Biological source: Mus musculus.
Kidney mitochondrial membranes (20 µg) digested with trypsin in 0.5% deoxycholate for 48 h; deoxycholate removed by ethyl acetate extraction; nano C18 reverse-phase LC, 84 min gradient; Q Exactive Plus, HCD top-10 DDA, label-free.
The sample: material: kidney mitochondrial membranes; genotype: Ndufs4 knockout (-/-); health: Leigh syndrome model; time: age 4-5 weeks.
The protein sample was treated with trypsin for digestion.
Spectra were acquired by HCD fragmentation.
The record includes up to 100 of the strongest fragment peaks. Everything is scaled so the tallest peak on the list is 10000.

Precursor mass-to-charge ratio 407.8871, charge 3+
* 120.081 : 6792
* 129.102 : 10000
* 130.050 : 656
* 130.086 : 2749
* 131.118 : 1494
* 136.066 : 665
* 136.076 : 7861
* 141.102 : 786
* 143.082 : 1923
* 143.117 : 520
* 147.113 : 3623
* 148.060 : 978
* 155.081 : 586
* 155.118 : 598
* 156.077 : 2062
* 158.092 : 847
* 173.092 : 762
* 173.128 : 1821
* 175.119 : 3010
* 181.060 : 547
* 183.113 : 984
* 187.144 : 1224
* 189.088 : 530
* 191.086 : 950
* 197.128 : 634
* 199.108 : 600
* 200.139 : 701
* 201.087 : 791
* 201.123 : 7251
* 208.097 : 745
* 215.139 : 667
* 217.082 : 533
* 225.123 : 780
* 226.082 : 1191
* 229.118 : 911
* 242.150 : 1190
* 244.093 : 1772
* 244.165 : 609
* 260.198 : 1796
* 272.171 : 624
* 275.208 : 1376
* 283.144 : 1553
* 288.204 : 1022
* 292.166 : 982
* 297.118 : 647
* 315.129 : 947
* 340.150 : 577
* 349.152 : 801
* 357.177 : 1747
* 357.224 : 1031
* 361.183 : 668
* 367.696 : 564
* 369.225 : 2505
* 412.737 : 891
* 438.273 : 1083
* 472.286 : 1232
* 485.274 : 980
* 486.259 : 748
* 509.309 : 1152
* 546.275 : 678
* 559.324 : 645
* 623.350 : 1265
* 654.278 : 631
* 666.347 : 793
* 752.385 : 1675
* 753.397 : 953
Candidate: LQDIENAYKK
How sure: firm, 99%
Chemical formula: C54H88N14O18; Theoretical neutral mass: 1220.6401 Da; Precursor mass error: -0.5 ppm; Matched intensity: 37%; Bond coverage: 7 of 9; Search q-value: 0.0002; Protein: NADH dehydrogenase [ubiquinone] 1 alpha subcomplex subunit 10, mitochondrial (Ndufa10, Q99LC3); Protein positions: 234-243; Taxon: Mus musculus; Precursor neutral mass: 1220.639 Da; Order not fixed by the main ion series: L1-Q2, I4-E5
Peak identities:
- 129.102: y1-H2O
- 130.086: y1-NH3
- 136.076: imm Y
- 147.113: y1
- 225.123: b2-NH3
- 242.150: b2
- 275.208: y2
- 297.118: int(ENA-H2O)
- 315.129: int(ENA)
- 340.150: b3-NH3
- 349.152: int(NAY)
- 357.177: b3
- 367.696: y6-H2O(2+)
- 438.273: y3
- 509.309: y4
- 546.275: y9-NH3(2+)
- 623.350: y5